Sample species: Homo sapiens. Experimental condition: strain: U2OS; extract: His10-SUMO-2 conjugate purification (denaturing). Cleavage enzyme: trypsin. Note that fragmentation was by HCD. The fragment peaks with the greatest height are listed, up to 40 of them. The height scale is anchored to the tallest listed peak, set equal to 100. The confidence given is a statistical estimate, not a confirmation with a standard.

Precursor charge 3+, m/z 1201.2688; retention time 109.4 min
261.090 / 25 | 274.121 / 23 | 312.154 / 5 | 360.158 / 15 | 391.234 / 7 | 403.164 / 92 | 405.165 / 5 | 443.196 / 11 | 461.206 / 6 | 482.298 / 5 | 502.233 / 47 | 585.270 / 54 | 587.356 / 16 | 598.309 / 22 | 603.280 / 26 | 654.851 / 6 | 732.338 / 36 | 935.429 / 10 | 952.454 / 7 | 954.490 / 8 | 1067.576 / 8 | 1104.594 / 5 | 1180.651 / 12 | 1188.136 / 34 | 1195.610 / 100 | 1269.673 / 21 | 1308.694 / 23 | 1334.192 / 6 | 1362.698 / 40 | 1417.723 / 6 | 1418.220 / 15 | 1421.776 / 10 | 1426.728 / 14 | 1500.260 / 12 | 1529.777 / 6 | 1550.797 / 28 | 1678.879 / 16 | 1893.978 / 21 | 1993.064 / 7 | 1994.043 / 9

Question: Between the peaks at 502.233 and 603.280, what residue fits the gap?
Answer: With a residue mass of 101.048, threonine (T) matches the gap of 101.047.

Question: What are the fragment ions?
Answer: 391.234 y3 | 587.356 y5 | 1195.610 y11 | 598.309 y11++ | 1308.694 y12 | 654.851 y12++ | 1421.776 y13 | 1678.879 y16 | 1893.978 y18 | 1188.136 y23++ | 1269.673 y24++ | 1334.192 y25++ | 1362.698 y26++ | 1426.728 y27++ | 1500.260 y28++ | 274.121 b2 | 403.164 b3 | 502.233 b4 | 603.280 b5 | 935.429 b8 | 1417.723 y27-H2O++ | 1418.220 y27-NH3++ | 585.270 b5-H2O | 732.338 b6-H2O | 261.090 int(ME) | 360.158 int(MEV) | 461.206 int(MEVT) | 482.298 int(PATLV)

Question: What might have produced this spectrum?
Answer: (+43.01)-VMEVTFQGEYPATLVSQGAEIIPSGTEHPVFPK
Posterior probability: 99%

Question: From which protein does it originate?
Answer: FMR1-interacting protein NUFIP2 (NUFIP2, Q7Z417), residues 531 to 563.

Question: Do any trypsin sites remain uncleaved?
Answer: Missed cleavages: none.